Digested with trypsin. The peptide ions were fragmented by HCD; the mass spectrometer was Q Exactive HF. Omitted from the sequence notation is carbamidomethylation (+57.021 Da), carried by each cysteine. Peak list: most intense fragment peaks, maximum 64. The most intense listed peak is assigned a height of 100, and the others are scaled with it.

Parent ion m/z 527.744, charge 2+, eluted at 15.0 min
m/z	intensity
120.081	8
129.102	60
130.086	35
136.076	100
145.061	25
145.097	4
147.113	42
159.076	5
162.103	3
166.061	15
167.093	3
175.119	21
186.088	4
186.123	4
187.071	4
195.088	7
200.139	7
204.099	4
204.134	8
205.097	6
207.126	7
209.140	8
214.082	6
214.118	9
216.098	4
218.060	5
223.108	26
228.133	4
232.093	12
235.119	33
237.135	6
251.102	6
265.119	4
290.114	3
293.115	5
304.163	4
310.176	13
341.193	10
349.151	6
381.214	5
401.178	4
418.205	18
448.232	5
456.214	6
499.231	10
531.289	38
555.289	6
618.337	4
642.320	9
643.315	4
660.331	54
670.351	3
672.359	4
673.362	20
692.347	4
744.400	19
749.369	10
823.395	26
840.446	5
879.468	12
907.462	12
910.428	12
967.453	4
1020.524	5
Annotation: 175.119 y1 +R; 304.163 y2 +E; 418.205 y3 +N; 531.289 y4 +I; 660.331 y5 +E; 823.395 y6 +Y; 910.428 y7 +S; 967.453 y8 +G; 145.061 b2 +SG; 232.093 b3 +S; 401.178 y3-NH3; 642.320 y5-H2O; 214.082 b3-H2O; 204.099 a3; 200.139 int IN-CO; 223.108 int SY-CO; 228.133 int IN; 251.102 int SY; 265.119 int YE-CO; 293.115 int YE; 136.076 Imm-Y
Ranking:
  SGSYEINER: very high, 99%
Theoretical neutral mass: 1053.4727 Da | Intensity explained: 46% | Backbone bonds with an ion: 8 of 8 | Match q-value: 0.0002 | Residues whose order the peaks leave open: none